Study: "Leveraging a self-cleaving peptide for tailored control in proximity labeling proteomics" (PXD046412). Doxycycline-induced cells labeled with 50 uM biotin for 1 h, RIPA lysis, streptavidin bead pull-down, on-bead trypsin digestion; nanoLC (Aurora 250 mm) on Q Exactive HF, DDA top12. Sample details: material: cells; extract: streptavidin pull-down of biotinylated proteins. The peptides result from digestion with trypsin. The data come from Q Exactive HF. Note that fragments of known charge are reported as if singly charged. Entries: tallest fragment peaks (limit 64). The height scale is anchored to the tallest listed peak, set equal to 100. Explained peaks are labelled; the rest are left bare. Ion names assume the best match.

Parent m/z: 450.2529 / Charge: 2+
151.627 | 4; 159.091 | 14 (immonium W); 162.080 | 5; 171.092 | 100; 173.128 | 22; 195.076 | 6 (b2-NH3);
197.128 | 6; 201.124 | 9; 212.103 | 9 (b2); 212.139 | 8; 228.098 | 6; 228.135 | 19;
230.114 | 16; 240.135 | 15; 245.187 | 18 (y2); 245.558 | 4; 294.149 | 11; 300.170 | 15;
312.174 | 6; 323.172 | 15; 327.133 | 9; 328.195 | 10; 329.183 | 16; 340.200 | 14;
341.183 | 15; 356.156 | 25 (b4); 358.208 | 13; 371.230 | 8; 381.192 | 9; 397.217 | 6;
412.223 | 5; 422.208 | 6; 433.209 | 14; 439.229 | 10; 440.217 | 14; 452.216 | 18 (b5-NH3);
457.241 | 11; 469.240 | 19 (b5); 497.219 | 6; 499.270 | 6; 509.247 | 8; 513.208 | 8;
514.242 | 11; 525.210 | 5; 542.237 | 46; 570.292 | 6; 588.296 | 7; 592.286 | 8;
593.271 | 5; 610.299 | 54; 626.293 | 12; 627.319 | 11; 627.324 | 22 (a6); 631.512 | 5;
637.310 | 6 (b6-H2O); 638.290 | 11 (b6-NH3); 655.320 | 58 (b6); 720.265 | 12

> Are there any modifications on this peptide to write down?
Negative.

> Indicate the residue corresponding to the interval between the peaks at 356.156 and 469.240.
Between the peaks lies a gap of 113.084, matching leucine or isoleucine (L/I), for which the residue mass is 113.084.

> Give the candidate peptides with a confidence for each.
- NPGSLWIL 0.90

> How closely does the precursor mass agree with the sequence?
From the calculated m/z, 450.2529, an error of 0.0 ppm follows.